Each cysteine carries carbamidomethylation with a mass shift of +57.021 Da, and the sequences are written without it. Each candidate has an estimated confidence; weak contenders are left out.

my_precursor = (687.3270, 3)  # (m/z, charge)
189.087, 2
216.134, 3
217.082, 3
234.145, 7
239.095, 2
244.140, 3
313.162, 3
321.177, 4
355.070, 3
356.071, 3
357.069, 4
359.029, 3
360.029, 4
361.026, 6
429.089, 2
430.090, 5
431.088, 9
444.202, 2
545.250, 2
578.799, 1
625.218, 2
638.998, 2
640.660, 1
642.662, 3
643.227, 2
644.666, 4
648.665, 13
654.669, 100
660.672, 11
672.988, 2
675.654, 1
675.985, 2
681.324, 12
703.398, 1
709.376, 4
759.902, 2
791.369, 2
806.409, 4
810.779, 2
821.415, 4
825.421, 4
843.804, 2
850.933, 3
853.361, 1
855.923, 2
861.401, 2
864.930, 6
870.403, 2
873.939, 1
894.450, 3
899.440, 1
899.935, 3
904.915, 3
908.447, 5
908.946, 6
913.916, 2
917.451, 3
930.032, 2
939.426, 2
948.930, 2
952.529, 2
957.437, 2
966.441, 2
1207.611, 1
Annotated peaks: {"234.145": "y2", "321.177": "y3", "806.409": "y8", "1207.611": "y12", "759.902": "y15++", "825.421": "y16++", "244.140": "b2", "643.227": "b5", "853.361": "b7", "791.369": "b14++", "870.403": "b16++", "913.916": "b17++", "957.437": "b18++", "216.134": "y2-H2O", "313.162": "b3-H3PO4", "444.202": "b4-H3PO4", "545.250": "b5-H3PO4", "625.218": "b5-H2O", "578.799": "b11-H3PO4++", "821.415": "b16-H3PO4++", "861.401": "b16-H2O++", "864.930": "b17-H3PO4++", "904.915": "b17-H2O++", "908.447": "b18-H3PO4++", "948.930": "b18-NH3++", "654.669": "parent-H3PO4+++", "681.324": "parent-H2O+++", "908.946": "b18-H3PO4++ isotope"}
Match: RSS[Phospho]MTPLSASRPVMSASSK
Match confidence: 80%
Next best: RS[Phospho]SMTPLSASRPVMSASSK (15%)
Too few site-determining ions to place the modification firmly.
Precursor neutral mass: 2058.959 Da

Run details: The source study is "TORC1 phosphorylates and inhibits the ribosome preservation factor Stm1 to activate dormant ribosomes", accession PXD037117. Species listed for the study: Saccharomyces cerevisiae and Homo sapiens. Sample details: extract: phosphopeptides (Fe(III)-IMAC enrichment). Source instrument: Orbitrap Fusion Lumos.